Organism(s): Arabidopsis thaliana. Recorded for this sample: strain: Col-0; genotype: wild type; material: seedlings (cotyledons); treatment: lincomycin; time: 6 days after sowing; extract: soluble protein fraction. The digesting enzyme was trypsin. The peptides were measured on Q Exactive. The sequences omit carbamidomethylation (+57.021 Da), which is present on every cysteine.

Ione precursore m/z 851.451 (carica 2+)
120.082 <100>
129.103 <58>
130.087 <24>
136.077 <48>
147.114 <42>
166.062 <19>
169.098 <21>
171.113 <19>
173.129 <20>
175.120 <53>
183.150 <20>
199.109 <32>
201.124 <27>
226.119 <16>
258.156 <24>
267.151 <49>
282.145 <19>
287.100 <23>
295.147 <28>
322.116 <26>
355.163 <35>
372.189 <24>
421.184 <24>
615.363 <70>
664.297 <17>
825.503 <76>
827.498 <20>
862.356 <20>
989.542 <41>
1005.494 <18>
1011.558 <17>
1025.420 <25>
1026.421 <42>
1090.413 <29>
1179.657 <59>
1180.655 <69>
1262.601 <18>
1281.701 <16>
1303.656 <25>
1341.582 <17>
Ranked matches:
- TPTVFDNKYYVNLK	60%
Ions assigned: Imm-F = 120.082, y1-H2O = 129.103, Imm-Y = 136.077, y1 = 147.114, b2 = 199.109, y10 = 1303.656, y1-NH3 = 130.087, a2 = 171.113, b3-H2O = 282.145